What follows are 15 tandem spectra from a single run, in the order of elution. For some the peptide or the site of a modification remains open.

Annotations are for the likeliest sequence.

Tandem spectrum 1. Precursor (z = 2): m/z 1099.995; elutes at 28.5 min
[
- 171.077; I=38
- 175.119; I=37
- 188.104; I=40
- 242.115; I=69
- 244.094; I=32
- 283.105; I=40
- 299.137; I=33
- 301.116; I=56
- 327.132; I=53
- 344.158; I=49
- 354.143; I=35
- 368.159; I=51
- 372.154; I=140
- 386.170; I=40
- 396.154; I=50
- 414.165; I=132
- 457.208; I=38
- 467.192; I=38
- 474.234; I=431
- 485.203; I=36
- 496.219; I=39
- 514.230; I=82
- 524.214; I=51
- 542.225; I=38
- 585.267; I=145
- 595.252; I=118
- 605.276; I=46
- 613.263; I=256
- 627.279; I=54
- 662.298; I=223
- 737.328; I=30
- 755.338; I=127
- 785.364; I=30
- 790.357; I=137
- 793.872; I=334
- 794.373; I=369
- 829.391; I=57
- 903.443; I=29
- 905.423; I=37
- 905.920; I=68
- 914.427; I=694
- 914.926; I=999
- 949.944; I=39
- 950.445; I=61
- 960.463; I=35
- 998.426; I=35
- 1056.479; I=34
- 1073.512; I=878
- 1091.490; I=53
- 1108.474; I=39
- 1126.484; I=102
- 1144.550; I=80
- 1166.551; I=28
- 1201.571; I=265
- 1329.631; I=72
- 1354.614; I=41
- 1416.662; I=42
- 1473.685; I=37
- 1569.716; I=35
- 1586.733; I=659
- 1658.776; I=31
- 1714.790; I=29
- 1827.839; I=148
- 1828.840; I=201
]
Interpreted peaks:
* 171.077 = internal P(ox)G
* 175.119 = y1
* 242.115 = internal GAP(ox)
* 244.094 = b3
* 283.105 = b4-H2O
* 299.137 = internal GAP(ox)G
* 301.116 = b4
* 344.158 = y3-NH3
* 354.143 = b5-H2O
* 372.154 = b5
* 386.170 = internal P(ox)GSQ
* 457.208 = y4-NH3
* 467.192 = b6-H2O
* 474.234 = y4
* 485.203 = b6
* 514.230 = a7
* 524.214 = b7-H2O
* 542.225 = b7
* 585.267 = a8
* 595.252 = b8-H2O
* 605.276 = y5
* 613.263 = b8
* 662.298 = y6
* 785.364 = y16-NH3++
* 790.357 = y7
* 793.872 = y16++
* 794.373 = y16++ isotope
* 829.391 = y17++
* 903.443 = y8
* 905.423 = y19-H2O++
* 905.920 = y19-NH3++
* 914.427 = y19++
* 914.926 = y19++ isotope
* 949.944 = y20++
* 950.445 = y20++ isotope
* 960.463 = y9
* 998.426 = b12
* 1056.479 = y10-NH3
* 1073.512 = y10
* 1091.490 = precursor-NH3++
* 1108.474 = b14-H2O
* 1126.484 = b14
* 1144.550 = y11
* 1201.571 = y12
* 1329.631 = y13
* 1416.662 = y14
* 1473.685 = y15
* 1569.716 = y16-NH3
* 1586.733 = y16
* 1714.790 = y18
* 1827.839 = y19
* 1828.840 = y19 isotope
Sequences that fit:
1. GDAGAP(ox)GAP(ox)GSQGAP(ox)GLQGMP(ox)GER	75%

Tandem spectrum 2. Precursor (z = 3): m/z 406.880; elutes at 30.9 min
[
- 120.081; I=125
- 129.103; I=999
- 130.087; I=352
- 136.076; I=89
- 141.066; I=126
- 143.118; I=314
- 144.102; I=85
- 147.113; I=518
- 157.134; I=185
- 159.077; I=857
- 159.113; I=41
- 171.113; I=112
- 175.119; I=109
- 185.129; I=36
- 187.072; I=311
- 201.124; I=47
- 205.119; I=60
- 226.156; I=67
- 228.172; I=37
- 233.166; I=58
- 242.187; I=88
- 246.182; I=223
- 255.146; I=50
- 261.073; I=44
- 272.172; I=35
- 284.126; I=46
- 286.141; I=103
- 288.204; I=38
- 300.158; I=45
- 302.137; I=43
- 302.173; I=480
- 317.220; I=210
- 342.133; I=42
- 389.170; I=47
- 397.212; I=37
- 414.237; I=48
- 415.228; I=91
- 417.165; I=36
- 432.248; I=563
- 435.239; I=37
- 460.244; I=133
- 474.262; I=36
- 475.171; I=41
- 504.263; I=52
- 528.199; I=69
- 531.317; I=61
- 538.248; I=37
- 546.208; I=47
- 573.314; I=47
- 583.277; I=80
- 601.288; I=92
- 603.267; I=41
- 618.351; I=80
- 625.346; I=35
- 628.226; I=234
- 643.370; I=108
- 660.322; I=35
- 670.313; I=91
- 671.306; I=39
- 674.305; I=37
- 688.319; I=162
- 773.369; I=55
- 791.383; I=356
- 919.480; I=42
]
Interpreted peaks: -
Sequences that fit: unassigned

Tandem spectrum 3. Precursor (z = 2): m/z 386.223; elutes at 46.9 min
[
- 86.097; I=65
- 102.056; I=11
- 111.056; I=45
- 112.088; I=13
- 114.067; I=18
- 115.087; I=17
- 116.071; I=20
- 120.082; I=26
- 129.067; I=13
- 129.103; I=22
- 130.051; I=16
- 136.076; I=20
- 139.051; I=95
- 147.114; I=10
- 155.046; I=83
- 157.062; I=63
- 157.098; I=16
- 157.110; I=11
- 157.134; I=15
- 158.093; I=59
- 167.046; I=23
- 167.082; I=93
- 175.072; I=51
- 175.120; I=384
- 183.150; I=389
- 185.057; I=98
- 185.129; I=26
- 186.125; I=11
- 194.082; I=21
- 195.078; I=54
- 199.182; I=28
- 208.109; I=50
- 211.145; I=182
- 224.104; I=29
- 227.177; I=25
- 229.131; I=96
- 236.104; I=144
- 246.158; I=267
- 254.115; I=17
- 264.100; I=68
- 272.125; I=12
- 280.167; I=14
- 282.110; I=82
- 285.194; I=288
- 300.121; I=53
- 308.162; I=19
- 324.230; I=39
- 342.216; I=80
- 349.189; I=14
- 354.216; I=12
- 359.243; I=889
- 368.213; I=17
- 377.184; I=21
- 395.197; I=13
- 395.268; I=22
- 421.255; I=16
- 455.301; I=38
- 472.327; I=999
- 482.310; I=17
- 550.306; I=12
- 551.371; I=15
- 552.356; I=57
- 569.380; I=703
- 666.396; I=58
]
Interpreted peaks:
* 86.097 = imm L/I
* 112.088 = imm R-NH3
* 157.110 = y1-H2O
* 157.134 = internal LA-CO
* 158.093 = y1-NH3
* 175.072 = a2
* 175.120 = y1
* 183.150 = internal PL-CO
* 185.057 = b2-H2O
* 185.129 = internal LA
* 199.182 = internal LL-CO
* 211.145 = internal PL
* 227.177 = internal LL
* 229.131 = y2-NH3
* 246.158 = y2
* 272.125 = a3
* 282.110 = b3-H2O
* 285.194 = y5++
* 300.121 = b3
* 324.230 = internal PLL
* 342.216 = y3-NH3
* 359.243 = y3
* 395.197 = b4-H2O
* 395.268 = internal PLLA
* 455.301 = y4-NH3
* 472.327 = y4
* 552.356 = y5-NH3
* 569.380 = y5
Sequences that fit:
1. (fo)-SSPLLAR	50%
2. SS(fo)PLLAR	30%
3. S(fo)SPLLAR	10%
The doubt is over which residue is modified.

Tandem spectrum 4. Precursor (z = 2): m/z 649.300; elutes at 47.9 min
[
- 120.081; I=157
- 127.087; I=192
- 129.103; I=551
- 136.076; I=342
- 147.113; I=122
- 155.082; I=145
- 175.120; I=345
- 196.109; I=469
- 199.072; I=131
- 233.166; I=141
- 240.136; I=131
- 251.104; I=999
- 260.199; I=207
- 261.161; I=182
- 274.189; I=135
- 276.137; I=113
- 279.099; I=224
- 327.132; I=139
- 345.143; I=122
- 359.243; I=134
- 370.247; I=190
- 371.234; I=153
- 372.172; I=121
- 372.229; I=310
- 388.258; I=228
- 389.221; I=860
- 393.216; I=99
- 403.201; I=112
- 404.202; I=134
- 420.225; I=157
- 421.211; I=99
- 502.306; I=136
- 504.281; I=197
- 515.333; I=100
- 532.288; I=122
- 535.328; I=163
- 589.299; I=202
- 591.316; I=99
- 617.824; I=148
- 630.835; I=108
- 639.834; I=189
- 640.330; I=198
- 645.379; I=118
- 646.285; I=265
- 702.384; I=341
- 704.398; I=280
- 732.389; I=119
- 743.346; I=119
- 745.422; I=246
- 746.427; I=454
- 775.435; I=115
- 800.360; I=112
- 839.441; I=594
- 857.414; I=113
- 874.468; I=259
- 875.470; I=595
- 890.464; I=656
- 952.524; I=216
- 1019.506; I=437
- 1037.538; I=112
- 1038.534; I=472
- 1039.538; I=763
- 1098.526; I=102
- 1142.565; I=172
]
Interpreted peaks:
* 136.076 = imm Y
* 175.120 = y1
* 251.104 = a2
* 274.189 = y2
* 279.099 = b2
* 393.216 = y7-H2O++
* 732.389 = y6
* 890.464 = y8
* 1019.506 = y9
Sequences that fit:
1. DYESASLQ(deam)EVR	90%

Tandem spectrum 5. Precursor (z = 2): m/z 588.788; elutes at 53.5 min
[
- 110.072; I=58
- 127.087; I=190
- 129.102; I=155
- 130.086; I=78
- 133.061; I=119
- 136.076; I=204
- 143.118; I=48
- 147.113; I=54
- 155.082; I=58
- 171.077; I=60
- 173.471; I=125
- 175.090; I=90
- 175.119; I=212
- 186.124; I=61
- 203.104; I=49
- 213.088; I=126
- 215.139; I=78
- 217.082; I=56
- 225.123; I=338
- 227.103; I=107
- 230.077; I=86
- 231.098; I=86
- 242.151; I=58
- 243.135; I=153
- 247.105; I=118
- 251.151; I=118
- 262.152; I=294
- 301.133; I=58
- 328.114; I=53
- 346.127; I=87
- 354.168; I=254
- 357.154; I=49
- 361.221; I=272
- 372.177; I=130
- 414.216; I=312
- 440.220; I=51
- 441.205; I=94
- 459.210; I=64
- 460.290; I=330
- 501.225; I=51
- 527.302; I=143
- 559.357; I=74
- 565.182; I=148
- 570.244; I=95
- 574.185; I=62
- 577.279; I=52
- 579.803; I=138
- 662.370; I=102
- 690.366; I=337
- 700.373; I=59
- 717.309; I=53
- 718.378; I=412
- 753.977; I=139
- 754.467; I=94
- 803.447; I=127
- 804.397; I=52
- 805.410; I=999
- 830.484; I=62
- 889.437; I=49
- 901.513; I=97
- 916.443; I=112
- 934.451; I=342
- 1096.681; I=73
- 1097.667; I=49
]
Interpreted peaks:
* 175.119 = y1
* 203.104 = internal TE-CO
* 213.088 = internal TE-H2O
* 215.139 = a2
* 217.082 = internal ES
* 225.123 = b2-H2O
* 231.098 = internal TE
* 243.135 = b2
* 262.152 = y2
* 328.114 = internal ESE-H2O
* 346.127 = internal ESE
* 354.168 = b3-H2O
* 361.221 = y3
* 372.177 = b3
* 441.205 = b4-H2O
* 459.210 = b4
* 460.290 = y4
* 570.244 = b5-H2O
* 718.378 = y6
* 805.410 = y7
* 916.443 = y8-H2O
* 934.451 = y8
Sequences that fit:
1. (fo)-ITESEEVVSR	85%

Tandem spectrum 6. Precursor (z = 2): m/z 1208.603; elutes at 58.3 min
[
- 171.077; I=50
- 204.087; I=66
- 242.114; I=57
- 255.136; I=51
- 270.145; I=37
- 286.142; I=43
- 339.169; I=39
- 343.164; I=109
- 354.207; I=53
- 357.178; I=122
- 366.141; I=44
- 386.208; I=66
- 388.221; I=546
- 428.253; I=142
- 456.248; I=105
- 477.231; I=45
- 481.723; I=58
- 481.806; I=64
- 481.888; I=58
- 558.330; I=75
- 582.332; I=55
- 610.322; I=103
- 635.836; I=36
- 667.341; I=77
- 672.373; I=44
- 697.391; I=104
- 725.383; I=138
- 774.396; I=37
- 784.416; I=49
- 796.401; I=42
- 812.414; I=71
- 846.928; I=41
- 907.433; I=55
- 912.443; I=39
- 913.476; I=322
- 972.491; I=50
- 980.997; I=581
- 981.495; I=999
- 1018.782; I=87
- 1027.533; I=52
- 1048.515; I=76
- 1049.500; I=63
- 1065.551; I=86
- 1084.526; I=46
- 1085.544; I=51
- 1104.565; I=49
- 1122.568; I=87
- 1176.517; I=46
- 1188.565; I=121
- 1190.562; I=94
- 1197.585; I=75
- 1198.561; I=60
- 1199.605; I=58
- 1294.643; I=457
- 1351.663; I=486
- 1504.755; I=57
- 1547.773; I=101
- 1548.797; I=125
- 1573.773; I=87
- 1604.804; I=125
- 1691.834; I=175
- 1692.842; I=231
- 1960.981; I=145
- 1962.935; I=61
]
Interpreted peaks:
* 171.077 = internal P(ox)G
* 242.114 = internal SGP
* 270.145 = internal P(ox)GV
* 286.142 = b3
* 343.164 = b4
* 357.178 = internal P(ox)GVS
* 388.221 = y4
* 428.253 = a5
* 456.248 = b5
* 558.330 = y6
* 672.373 = y7
* 697.391 = a8
* 725.383 = b8
* 774.396 = y17++
* 784.416 = a9
* 812.414 = b9
* 913.476 = y10
* 972.491 = y22-NH3++
* 980.997 = y22++
* 981.495 = y22++ isotope
* 1027.533 = y11
* 1065.551 = b12
* 1084.526 = y12
* 1104.565 = b13-H2O
* 1122.568 = b13
* 1197.585 = y13
* 1199.605 = precursor-H2O++
* 1294.643 = y14
* 1351.663 = y15
* 1547.773 = y17
* 1604.804 = y18
* 1691.834 = y19
* 1692.842 = y19 isotope
* 1960.981 = y22
Sequences that fit:
1. GEVGLP(ox)GVSGPVGPP(ox)GNP(ox)GANGLP(ox)GAK	65%

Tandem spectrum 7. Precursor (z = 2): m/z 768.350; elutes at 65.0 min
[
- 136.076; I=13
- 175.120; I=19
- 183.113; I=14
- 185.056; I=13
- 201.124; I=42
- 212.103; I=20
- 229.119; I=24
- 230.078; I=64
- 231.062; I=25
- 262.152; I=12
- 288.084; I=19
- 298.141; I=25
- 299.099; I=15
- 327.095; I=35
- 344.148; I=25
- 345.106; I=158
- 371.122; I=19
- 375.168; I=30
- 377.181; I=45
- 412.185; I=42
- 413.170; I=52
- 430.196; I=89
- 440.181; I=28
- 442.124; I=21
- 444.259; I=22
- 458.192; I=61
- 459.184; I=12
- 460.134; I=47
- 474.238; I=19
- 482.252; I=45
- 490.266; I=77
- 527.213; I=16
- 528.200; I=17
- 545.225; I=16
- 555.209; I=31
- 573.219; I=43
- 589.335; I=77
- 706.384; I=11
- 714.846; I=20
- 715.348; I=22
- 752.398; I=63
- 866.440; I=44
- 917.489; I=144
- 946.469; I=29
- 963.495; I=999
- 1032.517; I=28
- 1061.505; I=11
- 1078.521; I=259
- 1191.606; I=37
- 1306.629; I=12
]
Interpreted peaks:
* 136.076 = imm Y
* 175.120 = y1
* 201.124 = internal DL-CO
* 212.103 = internal PN
* 229.119 = internal DL
* 230.078 = b3
* 231.062 = internal DD
* 262.152 = y2
* 288.084 = internal GDD
* 327.095 = b4-H2O
* 344.148 = internal DDL
* 345.106 = b4
* 375.168 = internal PNY
* 377.181 = y3
* 430.196 = a5
* 440.181 = b5-H2O
* 458.192 = b5
* 474.238 = internal PNYV
* 482.252 = y8++
* 490.266 = y4
* 545.225 = a6
* 555.209 = b6-H2O
* 573.219 = b6
* 589.335 = y5
* 752.398 = y6
* 866.440 = y7
* 946.469 = y8-NH3
* 963.495 = y8
* 1061.505 = y9-NH3
* 1078.521 = y9
* 1191.606 = y10
* 1306.629 = y11
Sequences that fit:
1. GGDDLDPNYVLS(fo)SR	85%
2. GGDDLDPNYVLSS(fo)R	5%
The doubt is over which residue is modified.

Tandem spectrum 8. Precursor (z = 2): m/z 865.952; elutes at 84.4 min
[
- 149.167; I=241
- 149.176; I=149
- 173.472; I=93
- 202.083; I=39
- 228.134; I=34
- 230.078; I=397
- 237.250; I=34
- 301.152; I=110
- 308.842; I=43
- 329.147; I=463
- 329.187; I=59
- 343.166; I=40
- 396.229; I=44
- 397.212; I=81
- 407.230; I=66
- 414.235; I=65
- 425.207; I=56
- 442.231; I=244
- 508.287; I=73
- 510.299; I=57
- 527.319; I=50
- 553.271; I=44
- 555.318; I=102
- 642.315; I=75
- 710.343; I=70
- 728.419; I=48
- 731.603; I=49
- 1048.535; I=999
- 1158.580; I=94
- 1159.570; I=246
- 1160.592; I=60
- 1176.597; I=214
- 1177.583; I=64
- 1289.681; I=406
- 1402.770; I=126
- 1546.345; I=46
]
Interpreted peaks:
* 202.083 = a2
* 230.078 = b2
* 301.152 = a3
* 329.147 = b3
* 329.187 = internal LQS
* 407.230 = y3
* 414.235 = a4
* 425.207 = b4-NH3
* 442.231 = b4
* 527.319 = a5
* 555.318 = b5
* 642.315 = internal PLQSDT
* 710.343 = y6
* 1048.535 = y9
* 1158.580 = y10-H2O
* 1159.570 = y10-NH3
* 1176.597 = y10
* 1289.681 = y11
* 1402.770 = y12
Sequences that fit:
1. NN(deam)VILQPLQSDTPYK	80%
2. N(deam)NVILQPLQSDTPYK	20%
The doubt is over which residue is modified.

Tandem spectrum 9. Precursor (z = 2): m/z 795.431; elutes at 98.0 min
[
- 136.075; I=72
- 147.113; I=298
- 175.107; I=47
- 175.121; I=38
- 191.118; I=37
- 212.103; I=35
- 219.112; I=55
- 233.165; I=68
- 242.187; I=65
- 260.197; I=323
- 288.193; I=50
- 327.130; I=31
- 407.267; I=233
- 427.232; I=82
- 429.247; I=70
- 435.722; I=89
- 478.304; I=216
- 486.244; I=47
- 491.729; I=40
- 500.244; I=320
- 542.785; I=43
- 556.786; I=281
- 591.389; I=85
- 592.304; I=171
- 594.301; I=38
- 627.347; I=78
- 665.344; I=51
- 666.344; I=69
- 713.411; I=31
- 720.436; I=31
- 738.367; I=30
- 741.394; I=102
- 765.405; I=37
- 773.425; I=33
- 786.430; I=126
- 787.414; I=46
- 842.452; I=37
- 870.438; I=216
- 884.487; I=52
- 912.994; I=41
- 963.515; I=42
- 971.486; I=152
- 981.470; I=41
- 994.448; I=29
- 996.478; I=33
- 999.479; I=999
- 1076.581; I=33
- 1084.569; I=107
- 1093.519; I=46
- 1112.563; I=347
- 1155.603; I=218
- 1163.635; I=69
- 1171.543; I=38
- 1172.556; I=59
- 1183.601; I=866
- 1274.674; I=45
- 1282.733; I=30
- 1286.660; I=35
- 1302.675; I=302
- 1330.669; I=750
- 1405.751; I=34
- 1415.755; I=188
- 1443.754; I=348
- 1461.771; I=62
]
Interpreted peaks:
* 147.113 = y1
* 191.118 = internal AF-CO
* 219.112 = internal AF
* 242.187 = y2-H2O
* 260.197 = y2
* 407.267 = y3
* 427.232 = b3
* 435.722 = b7++
* 478.304 = y4
* 491.729 = b8-NH3++
* 500.244 = b8++
* 556.786 = b9++
* 591.389 = y5
* 592.304 = b10++
* 627.347 = b5
* 720.436 = y6
* 741.394 = b6
* 786.430 = precursor-H2O++
* 870.438 = b7
* 963.515 = y8
* 971.486 = a8
* 981.470 = b8-H2O
* 999.479 = b8
* 1084.569 = a9
* 1112.563 = b9
* 1155.603 = a10
* 1163.635 = y10
* 1183.601 = b10
* 1274.674 = y11-H2O
* 1302.675 = a11
* 1330.669 = b11
* 1405.751 = y12
* 1415.755 = a12
* 1443.754 = b12
Sequences that fit:
1. (fo)-RIESLNEEIAFLK	75%

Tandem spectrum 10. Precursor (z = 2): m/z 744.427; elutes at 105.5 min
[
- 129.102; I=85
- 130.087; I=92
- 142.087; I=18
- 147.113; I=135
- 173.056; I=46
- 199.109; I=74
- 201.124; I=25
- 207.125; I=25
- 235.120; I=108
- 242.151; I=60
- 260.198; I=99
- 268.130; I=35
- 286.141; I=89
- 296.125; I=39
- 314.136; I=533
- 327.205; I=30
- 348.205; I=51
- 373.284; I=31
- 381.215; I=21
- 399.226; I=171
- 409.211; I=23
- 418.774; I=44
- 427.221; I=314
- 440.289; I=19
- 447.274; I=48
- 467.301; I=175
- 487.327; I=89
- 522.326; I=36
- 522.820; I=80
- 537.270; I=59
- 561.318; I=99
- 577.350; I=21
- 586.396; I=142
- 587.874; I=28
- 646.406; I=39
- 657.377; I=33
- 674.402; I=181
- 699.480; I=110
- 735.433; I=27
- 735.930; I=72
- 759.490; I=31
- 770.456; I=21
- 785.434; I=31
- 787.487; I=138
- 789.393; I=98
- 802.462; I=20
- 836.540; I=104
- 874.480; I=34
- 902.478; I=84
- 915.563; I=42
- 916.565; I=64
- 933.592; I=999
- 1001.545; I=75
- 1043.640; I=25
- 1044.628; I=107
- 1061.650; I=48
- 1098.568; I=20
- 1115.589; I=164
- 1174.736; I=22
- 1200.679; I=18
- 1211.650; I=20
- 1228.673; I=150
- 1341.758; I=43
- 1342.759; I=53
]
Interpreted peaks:
* 129.102 = y1-H2O
* 130.087 = y1-NH3
* 142.087 = b1
* 147.113 = y1
* 173.056 = internal GD
* 199.109 = b2
* 207.125 = internal PH-CO
* 235.120 = internal PH
* 242.151 = internal LQ
* 260.198 = y2
* 286.141 = a3
* 296.125 = b3-H2O
* 314.136 = b3
* 327.205 = internal IVN
* 348.205 = internal PHI
* 373.284 = y3
* 399.226 = a4
* 409.211 = b4-H2O
* 418.774 = y7++
* 427.221 = b4
* 440.289 = internal IVNL
* 447.274 = internal PHIV
* 467.301 = y8++
* 487.327 = y4
* 522.820 = y9-NH3++
* 537.270 = b5-H2O
* 561.318 = internal PHIVN
* 586.396 = y5
* 587.874 = y10++
* 674.402 = internal PHIVNL
* 699.480 = y6
* 735.433 = precursor-H2O++
* 735.930 = precursor-NH3++
* 789.393 = b7
* 836.540 = y7
* 874.480 = a8
* 902.478 = b8
* 916.565 = y8-NH3
* 933.592 = y8
* 1001.545 = b9
* 1044.628 = y9-NH3
* 1061.650 = y9
* 1098.568 = b10-NH3
* 1115.589 = b10
* 1174.736 = y10
* 1200.679 = a11
* 1211.650 = b11-NH3
* 1228.673 = b11
* 1341.758 = b12
* 1342.759 = b12 isotope
Sequences that fit:
1. (fo)-IGDLQPHIVNLLK	80%

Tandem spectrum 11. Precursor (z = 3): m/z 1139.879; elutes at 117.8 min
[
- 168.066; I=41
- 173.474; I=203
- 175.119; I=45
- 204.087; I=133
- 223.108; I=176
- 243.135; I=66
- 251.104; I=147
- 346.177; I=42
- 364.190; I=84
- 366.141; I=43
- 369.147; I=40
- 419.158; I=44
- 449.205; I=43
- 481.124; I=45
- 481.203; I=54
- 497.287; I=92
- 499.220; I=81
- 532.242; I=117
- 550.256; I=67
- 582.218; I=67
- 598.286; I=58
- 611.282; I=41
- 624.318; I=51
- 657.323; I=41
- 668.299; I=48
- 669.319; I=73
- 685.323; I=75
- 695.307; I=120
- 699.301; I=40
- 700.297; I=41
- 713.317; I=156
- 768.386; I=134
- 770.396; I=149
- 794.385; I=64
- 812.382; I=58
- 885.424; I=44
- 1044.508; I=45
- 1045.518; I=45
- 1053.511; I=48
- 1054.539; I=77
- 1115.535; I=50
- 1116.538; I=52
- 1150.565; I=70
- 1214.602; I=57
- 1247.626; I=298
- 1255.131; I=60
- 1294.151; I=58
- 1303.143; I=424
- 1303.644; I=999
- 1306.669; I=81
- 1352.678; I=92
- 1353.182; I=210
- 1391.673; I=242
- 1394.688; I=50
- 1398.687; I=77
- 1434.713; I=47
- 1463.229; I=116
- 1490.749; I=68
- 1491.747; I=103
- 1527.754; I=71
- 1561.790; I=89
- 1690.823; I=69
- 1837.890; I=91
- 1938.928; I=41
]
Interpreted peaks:
* 175.119 = y1
* 223.108 = a2
* 243.135 = internal IE
* 251.104 = b2
* 346.177 = b3-H2O
* 364.190 = b3
* 449.205 = internal EGYV
* 532.242 = b5-H2O
* 550.256 = b5
* 624.318 = y11++
* 657.323 = y5
* 685.323 = a6
* 695.307 = b6-H2O
* 713.317 = b6
* 770.396 = y6
* 794.385 = b7-H2O
* 812.382 = b7
* 885.424 = y7
* 1045.518 = y20-NH3++
* 1053.511 = y9
* 1150.565 = y10
* 1247.626 = y11
* 1303.644 = y25++
* 1353.182 = y26++
* 1391.673 = y13
* 1434.713 = y27++
* 1463.229 = y28++
* 1490.749 = y14
* 1491.747 = y14 isotope
* 1527.754 = y29++
* 1561.790 = y15
* 1690.823 = y16
* 1837.890 = y17
Sequences that fit:
1. SYIEGYVPSQ(deam)ADVAVFEAVSGPPPADLC(cm)HALR	50%

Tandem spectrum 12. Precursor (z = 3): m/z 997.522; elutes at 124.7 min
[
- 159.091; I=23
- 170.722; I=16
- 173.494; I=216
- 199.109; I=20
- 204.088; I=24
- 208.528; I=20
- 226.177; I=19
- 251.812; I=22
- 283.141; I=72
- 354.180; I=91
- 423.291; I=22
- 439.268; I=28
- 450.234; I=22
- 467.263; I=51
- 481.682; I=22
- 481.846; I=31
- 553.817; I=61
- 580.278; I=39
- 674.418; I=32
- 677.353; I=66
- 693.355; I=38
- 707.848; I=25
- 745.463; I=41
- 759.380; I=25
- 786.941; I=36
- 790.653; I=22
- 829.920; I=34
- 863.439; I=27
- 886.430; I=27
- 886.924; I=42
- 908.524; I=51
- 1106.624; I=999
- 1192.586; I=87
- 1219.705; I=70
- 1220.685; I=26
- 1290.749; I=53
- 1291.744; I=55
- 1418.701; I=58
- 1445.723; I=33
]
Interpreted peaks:
* 159.091 = imm W
* 199.109 = internal PT
* 283.141 = internal PGQ
* 354.180 = internal PGQA
* 467.263 = internal PGQAI
* 553.817 = y10++
* 580.278 = internal PEPGQA
* 674.418 = y6
* 677.353 = b5
* 745.463 = y7
* 786.941 = y15++
* 863.439 = b6
* 886.430 = b15++
* 886.924 = b15++ isotope
* 908.524 = y8
* 1106.624 = y10
* 1192.586 = b9
* 1219.705 = y11
* 1290.749 = y12
* 1291.744 = y12 isotope
* 1418.701 = b11
Sequences that fit:
1. DK(cm)YLVWESLPEPGQAIPTYAVTSVLR	35%

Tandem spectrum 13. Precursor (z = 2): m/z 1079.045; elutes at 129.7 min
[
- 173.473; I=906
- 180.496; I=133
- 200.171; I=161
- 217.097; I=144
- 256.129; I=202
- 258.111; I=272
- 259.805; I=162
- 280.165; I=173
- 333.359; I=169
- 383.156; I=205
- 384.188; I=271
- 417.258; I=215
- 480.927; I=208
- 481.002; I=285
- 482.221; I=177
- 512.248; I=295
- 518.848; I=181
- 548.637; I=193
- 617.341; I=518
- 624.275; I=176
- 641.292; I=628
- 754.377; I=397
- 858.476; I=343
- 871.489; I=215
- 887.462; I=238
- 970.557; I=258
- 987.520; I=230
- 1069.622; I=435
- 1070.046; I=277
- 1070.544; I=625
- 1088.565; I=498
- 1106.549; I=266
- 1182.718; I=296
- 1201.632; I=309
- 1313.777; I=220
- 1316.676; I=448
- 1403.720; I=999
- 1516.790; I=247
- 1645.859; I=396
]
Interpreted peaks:
* 256.129 = b2
* 258.111 = internal QE
* 384.188 = b3
* 417.258 = y4
* 512.248 = b4
* 617.341 = y6
* 624.275 = b5-NH3
* 641.292 = b5
* 754.377 = b6
* 858.476 = y8
* 887.462 = y16++
* 987.520 = y9
* 1070.046 = precursor-H2O++
* 1070.544 = precursor-NH3++
* 1088.565 = y10
* 1201.632 = y11
* 1316.676 = y12
* 1403.720 = y13
* 1516.790 = y14
* 1645.859 = y15
Sequences that fit:
1. (fo)-NLQQEISDLTEQIAEGGKR	85%

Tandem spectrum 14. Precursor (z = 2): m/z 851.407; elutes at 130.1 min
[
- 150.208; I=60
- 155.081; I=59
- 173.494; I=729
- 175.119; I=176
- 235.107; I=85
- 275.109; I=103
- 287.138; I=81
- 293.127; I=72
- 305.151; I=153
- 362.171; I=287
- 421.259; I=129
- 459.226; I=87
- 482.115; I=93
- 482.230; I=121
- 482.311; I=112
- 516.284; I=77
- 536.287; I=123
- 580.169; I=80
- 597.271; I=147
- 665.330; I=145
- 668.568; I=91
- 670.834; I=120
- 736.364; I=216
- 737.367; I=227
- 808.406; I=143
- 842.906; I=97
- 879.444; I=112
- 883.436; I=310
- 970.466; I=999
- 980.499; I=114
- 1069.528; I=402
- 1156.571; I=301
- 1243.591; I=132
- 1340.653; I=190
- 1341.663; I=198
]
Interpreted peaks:
* 155.081 = internal GP
* 175.119 = y1
* 235.107 = internal SF
* 287.138 = b2-H2O
* 305.151 = b2
* 362.171 = b3
* 421.259 = y3
* 459.226 = b4
* 536.287 = y4
* 665.330 = y5
* 670.834 = y12++
* 736.364 = y6
* 842.906 = precursor-NH3++
* 883.436 = y7
* 970.466 = y8
* 1069.528 = y9
* 1156.571 = y10
* 1243.591 = y11
* 1340.653 = y12
* 1341.663 = y12 isotope
Sequences that fit:
1. (fo)-LYGPSSVSFAEDFVR	85%

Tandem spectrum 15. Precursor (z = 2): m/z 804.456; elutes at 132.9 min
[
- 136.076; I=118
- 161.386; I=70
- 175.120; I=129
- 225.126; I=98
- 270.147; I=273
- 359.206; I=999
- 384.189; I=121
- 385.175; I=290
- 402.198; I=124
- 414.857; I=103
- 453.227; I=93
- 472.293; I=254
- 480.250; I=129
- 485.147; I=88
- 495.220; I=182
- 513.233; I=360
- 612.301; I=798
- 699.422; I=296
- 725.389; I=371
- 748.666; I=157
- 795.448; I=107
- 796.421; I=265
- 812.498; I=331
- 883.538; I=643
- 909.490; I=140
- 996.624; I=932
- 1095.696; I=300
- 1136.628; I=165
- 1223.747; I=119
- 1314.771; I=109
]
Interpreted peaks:
* 175.120 = y1
* 270.147 = b2
* 359.206 = y3
* 385.175 = b3
* 472.293 = y4
* 495.220 = b4-H2O
* 513.233 = b4
* 612.301 = b5
* 699.422 = y6
* 725.389 = b6
* 795.448 = precursor-H2O++
* 796.421 = b7
* 812.498 = y7
* 883.538 = y8
* 909.490 = b8
* 996.624 = y9
* 1095.696 = y10
* 1136.628 = b10
* 1223.747 = y11
Sequences that fit:
1. (fo)-QLDQVIAINLLPSR	90%

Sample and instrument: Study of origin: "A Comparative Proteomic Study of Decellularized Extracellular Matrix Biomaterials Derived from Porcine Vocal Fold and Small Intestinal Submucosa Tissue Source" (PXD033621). Sample source (organism): Sus scrofa. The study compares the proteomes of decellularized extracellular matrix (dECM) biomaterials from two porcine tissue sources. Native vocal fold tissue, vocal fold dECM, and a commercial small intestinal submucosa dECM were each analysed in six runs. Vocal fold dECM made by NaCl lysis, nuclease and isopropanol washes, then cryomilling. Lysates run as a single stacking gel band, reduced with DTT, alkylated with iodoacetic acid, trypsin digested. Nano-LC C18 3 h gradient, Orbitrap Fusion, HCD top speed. Protein cleavage by trypsin. Instrument = Orbitrap Fusion.